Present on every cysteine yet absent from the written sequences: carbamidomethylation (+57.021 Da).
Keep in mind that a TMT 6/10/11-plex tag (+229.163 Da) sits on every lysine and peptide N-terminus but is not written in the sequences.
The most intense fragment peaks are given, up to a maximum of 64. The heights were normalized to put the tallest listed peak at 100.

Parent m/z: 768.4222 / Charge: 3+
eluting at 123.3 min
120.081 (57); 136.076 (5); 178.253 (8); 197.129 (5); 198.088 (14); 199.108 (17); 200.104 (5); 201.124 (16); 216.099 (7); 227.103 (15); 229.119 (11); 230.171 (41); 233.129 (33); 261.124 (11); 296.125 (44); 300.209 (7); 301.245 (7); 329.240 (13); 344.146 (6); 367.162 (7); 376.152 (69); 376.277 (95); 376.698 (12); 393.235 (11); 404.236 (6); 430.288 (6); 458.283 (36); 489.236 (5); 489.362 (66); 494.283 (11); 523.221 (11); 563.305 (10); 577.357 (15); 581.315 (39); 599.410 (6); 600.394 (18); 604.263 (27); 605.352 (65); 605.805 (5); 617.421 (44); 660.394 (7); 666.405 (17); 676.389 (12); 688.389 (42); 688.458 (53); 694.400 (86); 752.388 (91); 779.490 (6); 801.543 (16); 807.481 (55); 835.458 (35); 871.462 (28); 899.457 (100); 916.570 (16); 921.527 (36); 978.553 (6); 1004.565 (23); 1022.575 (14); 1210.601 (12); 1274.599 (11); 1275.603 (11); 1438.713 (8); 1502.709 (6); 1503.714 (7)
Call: VEFM[+15.9949]FPYDLDLAQLK (prob. 0.99)
Mods: oxidation on M4
Elemental formula: C103[13C]8H169N19[15N]2O29S
Monoisotopic mass: 2302.2325 Da
Mass error: +5.3 ppm
Matched intensity: 70%
Bond coverage: 12 of 14
Order not fixed by the main ion series: P6-D8
Peak assignments:
120.081 (57) = F immonium; 136.076 (5) = Y immonium; 178.253 (8) = ?; 197.129 (5) = ?; 198.088 (14) = ?; 199.108 (17) = ?; 200.104 (5) = internal-AQ; 201.124 (16) = internal-DL-CO; 216.099 (7) = ?; 227.103 (15) = ?; 229.119 (11) = internal-DL; 230.171 (41) = cleaved tag; 233.129 (33) = internal-PY-CO; 261.124 (11) = internal-PY; 296.125 (44) = ?; 300.209 (7) = ?; 301.245 (7) = a1; 329.240 (13) = b1; 344.146 (6) = internal-DLD; 367.162 (7) = ?; 376.152 (69) = internal-PYD; 376.277 (95) = y1; 376.698 (12) = ?; 393.235 (11) = ?; 404.236 (6) = ?; 430.288 (6) = a2; 458.283 (36) = b2; 489.236 (5) = internal-PYDL; 489.362 (66) = y2; 494.283 (11) = ?; 523.221 (11) = internal-FPYD; 563.305 (10) = ?; 577.357 (15) = a3; 581.315 (39) = ?; 599.410 (6) = y3-H2O; 600.394 (18) = y3-NH3; 604.263 (27) = internal-PYDLD; 605.352 (65) = b3; 605.805 (5) = ?; 617.421 (44) = y3; 660.394 (7) = ?; 666.405 (17) = ?; 676.389 (12) = ?; 688.389 (42) = b4-CH4SO; 688.458 (53) = y4; 694.400 (86) = ?; 752.388 (91) = b4; 779.490 (6) = ?; 801.543 (16) = y5; 807.481 (55) = ?; 835.458 (35) = b5-CH4SO; 871.462 (28) = a5; 899.457 (100) = b5; 916.570 (16) = y6; 921.527 (36) = ?; 978.553 (6) = ?; 1004.565 (23) = ?; 1022.575 (14) = ?; 1210.601 (12) = b8-CH4SO; 1274.599 (11) = b8; 1275.603 (11) = b8 M+1; 1438.713 (8) = b10-CH4SO; 1502.709 (6) = b10; 1503.714 (7) = b10 M+1

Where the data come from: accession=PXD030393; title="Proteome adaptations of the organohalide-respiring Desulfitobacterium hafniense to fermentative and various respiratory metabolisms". The specimen is from Desulfitobacterium hafniense DCB-2. The sample: strain: DCB-2; material: cells; extract: OFF-Gel peptide fraction; fraction: 01. The proteins were cleaved with trypsin. Precursors were fragmented using HCD; instrument: Orbitrap Fusion Lumos.